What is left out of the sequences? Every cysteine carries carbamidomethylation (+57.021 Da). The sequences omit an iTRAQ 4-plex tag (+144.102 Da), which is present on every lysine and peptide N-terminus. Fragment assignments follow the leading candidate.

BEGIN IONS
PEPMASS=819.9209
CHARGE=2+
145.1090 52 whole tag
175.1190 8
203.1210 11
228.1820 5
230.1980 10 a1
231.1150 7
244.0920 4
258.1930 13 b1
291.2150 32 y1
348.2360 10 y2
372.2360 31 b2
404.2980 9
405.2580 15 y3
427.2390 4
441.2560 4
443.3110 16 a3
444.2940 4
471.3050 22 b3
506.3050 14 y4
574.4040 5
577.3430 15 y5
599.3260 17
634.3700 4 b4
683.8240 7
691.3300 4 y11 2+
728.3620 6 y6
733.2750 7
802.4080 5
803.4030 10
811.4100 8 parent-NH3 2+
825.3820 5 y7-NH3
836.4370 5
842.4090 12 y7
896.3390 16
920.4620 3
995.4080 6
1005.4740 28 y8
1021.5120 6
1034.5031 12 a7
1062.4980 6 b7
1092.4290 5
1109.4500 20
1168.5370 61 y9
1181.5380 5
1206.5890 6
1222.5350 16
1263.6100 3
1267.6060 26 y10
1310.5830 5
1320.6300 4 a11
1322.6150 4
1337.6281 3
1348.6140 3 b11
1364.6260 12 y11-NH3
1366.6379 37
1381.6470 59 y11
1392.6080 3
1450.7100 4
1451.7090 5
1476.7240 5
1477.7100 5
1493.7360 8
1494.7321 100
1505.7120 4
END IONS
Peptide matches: {"INVYYNEATGGK plus a sodium ion in place of a proton (+21.982 Da), site not determined": "very likely"}
Organism: Mus musculus

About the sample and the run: Species of origin: Mus musculus. Recorded for this sample: material: sperm; itraq mix: Cmtm4 knockout and wild type. For digestion, trypsin was used. Acquisition was done on Q Exactive.